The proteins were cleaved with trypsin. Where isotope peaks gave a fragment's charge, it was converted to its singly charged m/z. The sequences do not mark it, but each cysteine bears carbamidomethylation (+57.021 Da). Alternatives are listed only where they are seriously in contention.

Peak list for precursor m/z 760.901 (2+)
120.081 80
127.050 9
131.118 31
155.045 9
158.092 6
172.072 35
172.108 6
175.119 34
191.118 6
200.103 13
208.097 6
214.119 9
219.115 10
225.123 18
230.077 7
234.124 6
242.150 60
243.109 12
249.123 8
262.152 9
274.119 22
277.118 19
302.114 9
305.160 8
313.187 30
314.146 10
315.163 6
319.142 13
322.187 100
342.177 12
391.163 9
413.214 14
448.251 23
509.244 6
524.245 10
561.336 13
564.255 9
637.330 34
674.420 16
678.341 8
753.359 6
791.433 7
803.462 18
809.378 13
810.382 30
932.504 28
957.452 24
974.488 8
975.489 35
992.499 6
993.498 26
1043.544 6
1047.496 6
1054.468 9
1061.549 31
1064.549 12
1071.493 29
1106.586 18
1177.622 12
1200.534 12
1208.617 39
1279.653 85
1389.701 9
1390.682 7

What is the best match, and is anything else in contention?
1. IQAFEEELISVSR - 0.99

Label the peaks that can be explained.
120.081 immonium F, 158.092 y1-NH3, 172.108 internal-QA-CO, 175.119 y1, 191.118 internal-AF-CO, 200.103 internal-QA, 219.115 internal-AF, 225.123 b2-NH3, 242.150 b2, 249.123 internal-FE-CO, 262.152 y2, 277.118 internal-FE, 313.187 b3, 448.251 y4, 561.336 y5, 674.420 y6, 803.462 y7, 932.504 y8, 1043.544 y9-H2O, 1061.549 y9, 1208.617 y10, 1279.653 y11, 1389.701 y12-H2O, 1390.682 y12-NH3

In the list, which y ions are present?
y1, y2, y4, y5, y6, y7, y8, y9, y10 and y11.

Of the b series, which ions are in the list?
b2 and b3.